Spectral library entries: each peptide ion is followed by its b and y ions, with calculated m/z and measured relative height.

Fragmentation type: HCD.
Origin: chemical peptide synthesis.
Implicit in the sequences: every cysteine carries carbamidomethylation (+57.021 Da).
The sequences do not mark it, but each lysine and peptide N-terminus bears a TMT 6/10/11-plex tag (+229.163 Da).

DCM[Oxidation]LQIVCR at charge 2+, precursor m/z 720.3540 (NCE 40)
175.119		100 "y1"
335.150		19 "y2"
345.197		91 "b1"
434.218		14 "y3"
505.228		32 "b2"
547.302		12 "y4"
652.263		16 "b3"
675.361		13 "y5"
765.347		9 "b4"
788.445		16 "y6"
893.406		12 "b5"
1006.490		3 "b6"

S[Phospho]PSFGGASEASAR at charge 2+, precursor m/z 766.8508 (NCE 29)
175.119		15 "y1"
246.156		2 "y2"
333.188		4 "y3"
397.169		100 "b1"
404.225		19 "y4"
533.268		2 "y5"
568.770		3 "y12^2"
620.300		4 "y6"
691.337		3 "y7"
728.322		3 "b4"
748.358		6 "y8"
785.343		3 "b5"
805.380		18 "y9"
842.365		2 "b6"
913.402		4 "b7"
952.448		9 "y10"
1039.480		4 "y11"
1129.476		3 "b9"
1136.533		90 "y12"
1200.514		2 "b10"
1287.546		2 "b11"

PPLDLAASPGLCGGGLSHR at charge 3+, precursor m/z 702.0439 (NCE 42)
175.119		22 "y1"
285.161		1 "y5^2"
312.178		4 "y2"
327.223		2 "b1"
399.210		5 "y3"
422.198		3 "y8^2"
512.294		2 "y4"
537.360		6 "b3"
555.777		4 "y11^2"
569.315		3 "y5"
626.337		7 "y6"
652.387		100 "b4"
683.358		25 "y7"
765.471		33 "b5"
836.508		26 "b6"
843.389		26 "y8"
907.545		13 "b7"
956.473		4 "y9"
994.577		6 "b8"
1013.495		12 "y10"
1110.547		14 "y11"
1148.651		1 "b10"
1197.579		2 "y12"